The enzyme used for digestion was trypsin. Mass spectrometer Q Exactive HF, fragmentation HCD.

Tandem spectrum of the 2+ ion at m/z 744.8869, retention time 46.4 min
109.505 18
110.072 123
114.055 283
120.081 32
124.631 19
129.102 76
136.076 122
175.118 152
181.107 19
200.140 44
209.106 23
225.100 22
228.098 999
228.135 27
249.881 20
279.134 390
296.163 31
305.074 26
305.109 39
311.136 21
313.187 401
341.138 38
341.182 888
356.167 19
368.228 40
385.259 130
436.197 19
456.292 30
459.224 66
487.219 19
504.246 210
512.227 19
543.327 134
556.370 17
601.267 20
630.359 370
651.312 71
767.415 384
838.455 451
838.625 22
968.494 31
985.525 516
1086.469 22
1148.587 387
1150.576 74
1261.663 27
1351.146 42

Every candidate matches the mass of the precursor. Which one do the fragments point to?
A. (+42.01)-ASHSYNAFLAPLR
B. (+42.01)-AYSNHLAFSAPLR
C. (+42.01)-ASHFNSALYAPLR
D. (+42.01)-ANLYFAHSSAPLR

D fits best.

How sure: 0.99
Annotated peaks:
175.118	y1+
385.259	y3+
456.292	y4+
543.327	y5+
630.359	y6+
767.415	y7+
838.455	y8+
985.525	y9+
1148.587	y10+
1261.663	y11+
114.055	b1+
228.098	b2+
341.182	b3+
504.246	b4+
651.312	b5+
368.228	y3-NH3+
968.494	y9-NH3+
487.219	b4-NH3+
313.187	a3+
181.107	internal-AH-CO
200.140	internal-NL-CO
209.106	internal-AH
225.100	internal-HS
228.135	internal-NL
110.072	imm H
120.081	imm F
136.076	imm Y